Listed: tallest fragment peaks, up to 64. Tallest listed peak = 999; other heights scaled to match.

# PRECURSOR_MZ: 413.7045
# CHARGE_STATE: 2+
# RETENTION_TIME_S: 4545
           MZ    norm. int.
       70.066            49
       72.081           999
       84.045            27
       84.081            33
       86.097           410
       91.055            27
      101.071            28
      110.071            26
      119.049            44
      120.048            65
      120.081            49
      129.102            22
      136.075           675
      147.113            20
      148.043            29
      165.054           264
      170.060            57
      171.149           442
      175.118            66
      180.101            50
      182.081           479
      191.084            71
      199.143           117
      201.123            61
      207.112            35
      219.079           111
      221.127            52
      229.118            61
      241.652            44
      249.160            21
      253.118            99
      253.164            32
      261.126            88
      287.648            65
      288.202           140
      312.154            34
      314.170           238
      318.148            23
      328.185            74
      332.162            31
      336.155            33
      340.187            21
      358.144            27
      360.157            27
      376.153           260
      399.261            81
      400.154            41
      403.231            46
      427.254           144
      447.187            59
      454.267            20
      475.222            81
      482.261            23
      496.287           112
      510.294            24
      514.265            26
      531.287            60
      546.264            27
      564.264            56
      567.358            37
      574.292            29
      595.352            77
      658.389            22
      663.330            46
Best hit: VVDLM[Oxidation]AY [very likely]
Mass error: +0.2 ppm
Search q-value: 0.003
Residues whose order the peaks leave open: none
Peak assignments: 72.081 immonium V, 136.075 immonium Y, 182.081 y1, 171.149 a2, 86.097 immonium L/I, 376.153 DLM[Oxidation] internal, 314.170 b3, 427.254 b4, 199.143 b2, 219.079 M[Oxidation]A internal, 253.118 y2, 261.126 LM[Oxidation] internal, 475.222 VDLM[Oxidation] internal, 399.261 a4, 328.185 VDL internal, 191.084 M[Oxidation]A-CO internal, 229.118 DL internal, 201.123 DL-CO internal, 447.187 DLM[Oxidation]A internal, 564.264 y5-CH4SO, 663.330 y6-CH4SO, 400.154 y3, 336.155 y3-CH4SO, 332.162 LM[Oxidation]A internal, 574.292 b5, 510.294 b5-CH4SO

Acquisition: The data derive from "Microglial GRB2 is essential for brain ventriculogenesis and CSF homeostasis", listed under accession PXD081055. Species: Mus musculus. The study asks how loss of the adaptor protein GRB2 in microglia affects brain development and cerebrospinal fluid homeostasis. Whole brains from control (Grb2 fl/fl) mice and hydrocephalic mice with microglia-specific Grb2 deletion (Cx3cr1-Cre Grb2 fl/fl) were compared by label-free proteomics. Sample details: material: whole brain; genotype: wild type (Grb2 fl/fl control). Enzyme used for proteolysis: trypsin. Which instrument and fragmentation? Q Exactive Plus and HCD.